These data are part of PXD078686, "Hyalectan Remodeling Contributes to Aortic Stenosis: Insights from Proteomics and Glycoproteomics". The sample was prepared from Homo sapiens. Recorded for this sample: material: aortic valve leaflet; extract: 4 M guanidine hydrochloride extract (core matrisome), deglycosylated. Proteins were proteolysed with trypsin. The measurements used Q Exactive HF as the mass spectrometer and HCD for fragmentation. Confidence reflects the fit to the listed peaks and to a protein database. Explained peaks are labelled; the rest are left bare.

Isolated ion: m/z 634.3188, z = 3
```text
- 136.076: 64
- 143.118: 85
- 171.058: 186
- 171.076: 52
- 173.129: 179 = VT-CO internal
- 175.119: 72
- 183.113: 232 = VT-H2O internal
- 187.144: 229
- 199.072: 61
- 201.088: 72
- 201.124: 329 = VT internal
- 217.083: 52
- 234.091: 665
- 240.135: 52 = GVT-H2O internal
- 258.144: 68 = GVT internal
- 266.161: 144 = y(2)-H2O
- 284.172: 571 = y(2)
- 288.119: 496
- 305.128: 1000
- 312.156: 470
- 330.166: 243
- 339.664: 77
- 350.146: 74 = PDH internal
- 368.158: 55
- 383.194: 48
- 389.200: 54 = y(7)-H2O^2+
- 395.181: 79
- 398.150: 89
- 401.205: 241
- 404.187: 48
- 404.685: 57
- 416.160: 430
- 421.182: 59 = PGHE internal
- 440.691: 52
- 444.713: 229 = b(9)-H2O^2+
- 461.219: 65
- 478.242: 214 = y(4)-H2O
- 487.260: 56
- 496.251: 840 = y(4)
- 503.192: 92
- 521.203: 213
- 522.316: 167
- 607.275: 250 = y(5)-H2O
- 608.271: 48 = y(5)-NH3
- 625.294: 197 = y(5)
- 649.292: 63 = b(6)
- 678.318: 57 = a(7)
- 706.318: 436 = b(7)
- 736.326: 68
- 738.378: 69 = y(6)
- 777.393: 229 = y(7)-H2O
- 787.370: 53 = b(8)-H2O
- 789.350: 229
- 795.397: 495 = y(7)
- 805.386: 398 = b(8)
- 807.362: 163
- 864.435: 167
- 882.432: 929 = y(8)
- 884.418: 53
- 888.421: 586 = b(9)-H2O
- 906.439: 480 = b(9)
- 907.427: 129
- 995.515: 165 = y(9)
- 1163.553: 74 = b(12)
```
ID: VPGHEEGVTISGLEPDHK (99%)
Share of listed intensity explained: 55%
Bond coverage: 10 of 17
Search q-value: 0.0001
Source protein: Tenascin-X (TNXB, P22105)
Species: Homo sapiens
Observed mass: 1899.935 Da